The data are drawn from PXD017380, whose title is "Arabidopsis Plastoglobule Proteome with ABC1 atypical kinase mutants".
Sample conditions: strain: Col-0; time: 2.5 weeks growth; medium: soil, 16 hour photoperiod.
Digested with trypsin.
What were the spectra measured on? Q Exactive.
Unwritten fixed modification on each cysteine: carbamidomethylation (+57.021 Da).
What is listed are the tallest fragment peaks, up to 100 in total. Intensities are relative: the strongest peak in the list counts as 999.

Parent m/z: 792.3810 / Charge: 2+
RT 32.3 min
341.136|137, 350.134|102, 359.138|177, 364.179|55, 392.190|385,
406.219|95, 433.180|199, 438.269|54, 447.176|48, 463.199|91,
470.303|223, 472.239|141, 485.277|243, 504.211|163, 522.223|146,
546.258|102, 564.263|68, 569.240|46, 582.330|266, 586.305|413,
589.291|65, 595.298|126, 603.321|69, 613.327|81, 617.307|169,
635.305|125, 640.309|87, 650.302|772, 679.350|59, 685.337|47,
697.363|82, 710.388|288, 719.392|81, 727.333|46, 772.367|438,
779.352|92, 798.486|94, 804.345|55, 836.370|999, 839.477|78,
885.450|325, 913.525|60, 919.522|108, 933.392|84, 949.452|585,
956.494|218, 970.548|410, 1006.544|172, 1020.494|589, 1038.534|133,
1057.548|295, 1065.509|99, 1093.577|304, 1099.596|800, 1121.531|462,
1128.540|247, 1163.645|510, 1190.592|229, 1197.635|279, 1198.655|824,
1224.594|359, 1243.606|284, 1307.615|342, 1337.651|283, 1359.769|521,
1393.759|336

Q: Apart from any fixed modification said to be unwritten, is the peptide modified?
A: Yes, this peptide has oxidation on M11.

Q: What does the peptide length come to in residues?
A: The peptide is 15 residues long.

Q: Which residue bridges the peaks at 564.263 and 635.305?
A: Taking the difference yields 71.042, in agreement with alanine (A), residue mass 71.037.

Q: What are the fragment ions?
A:
- 406.219: y4
- 650.302: y6
- 779.352: y7
- 836.370: y8
- 949.452: y9
- 1020.494: y10
- 1121.531: y11
- 1307.615: y13
- 392.190: b3
- 564.263: b5
- 635.305: b6
- 586.305: y6-CH4SO
- 772.367: y8-CH4SO
- 885.450: y9-CH4SO
- 956.494: y10-CH4SO
- 1057.548: y11-CH4SO
- 1243.606: y13-CH4SO
- 727.333: y14-NH3^2+
- 546.258: b5-H2O
- 617.307: b6-H2O
- 350.134: internal YDA
- 447.176: internal PM[+15.9949]AM

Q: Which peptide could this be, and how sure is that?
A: IYDATAIGEPM[+15.9949]AMGK (90%) / IYDATAIGEPMAM[+15.9949]GK (5%)

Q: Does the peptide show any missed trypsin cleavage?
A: No missed cleavages.